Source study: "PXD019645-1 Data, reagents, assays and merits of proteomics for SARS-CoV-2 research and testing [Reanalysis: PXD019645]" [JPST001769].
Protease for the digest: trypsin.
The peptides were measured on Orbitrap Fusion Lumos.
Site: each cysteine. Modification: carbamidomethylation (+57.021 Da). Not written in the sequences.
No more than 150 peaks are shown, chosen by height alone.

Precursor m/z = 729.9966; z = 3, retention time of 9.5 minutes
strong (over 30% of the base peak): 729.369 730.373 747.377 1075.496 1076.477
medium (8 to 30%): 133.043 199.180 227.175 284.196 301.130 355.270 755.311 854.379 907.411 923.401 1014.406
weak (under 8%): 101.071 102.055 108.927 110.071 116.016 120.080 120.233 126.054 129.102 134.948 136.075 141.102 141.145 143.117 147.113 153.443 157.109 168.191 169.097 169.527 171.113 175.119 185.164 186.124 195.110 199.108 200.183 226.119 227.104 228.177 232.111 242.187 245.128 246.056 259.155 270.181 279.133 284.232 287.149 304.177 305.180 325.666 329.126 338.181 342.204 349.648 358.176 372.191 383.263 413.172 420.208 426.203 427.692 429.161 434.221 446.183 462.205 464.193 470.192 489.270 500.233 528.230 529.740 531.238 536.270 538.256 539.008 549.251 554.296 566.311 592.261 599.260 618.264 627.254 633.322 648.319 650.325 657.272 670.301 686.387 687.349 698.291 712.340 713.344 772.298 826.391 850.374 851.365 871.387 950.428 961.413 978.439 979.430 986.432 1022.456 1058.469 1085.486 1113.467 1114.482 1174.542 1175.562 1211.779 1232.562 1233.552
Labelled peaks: 175.12: y1 +R, 338.18: y2 +Y, 650.33: y5 +PNT, 325.67: y5(2+), 747.38: y6 +P, 907.41: y7 +C, 978.44: y8 +A, 1075.50: y9 +P, 538.26: y9(2+), 301.13: b2 +HY, 464.19: b3 +Y, 627.25: b4 +Y, 698.29: b5 +A, 349.65: b5(2+), 755.31: b6 +G, 854.38: b7 +V, 427.69: b7(2+), 1014.41: b8 +C, 1113.47: b9 +V, 157.11: y1-H2O, 961.41: y8-NH3, 1058.47: y9-NH3, 529.74: y9-NH3(2+), 446.18: b3-H2O, 599.26: a4, 670.30: a5, 826.39: a7, 1085.49: a9, 329.13: int PAC, 110.07: imm H, 133.04: imm C(cam), 136.08: imm Y
Best candidate: HYYYAGVCVPACPPNTYR, 99%
Mods: only the fixed ones
Molecular formula: C99H138N26O27S2
Precursor mass error: +0.6 ppm
Matched intensity: 33%
Backbone bonds with an ion: 14 of 17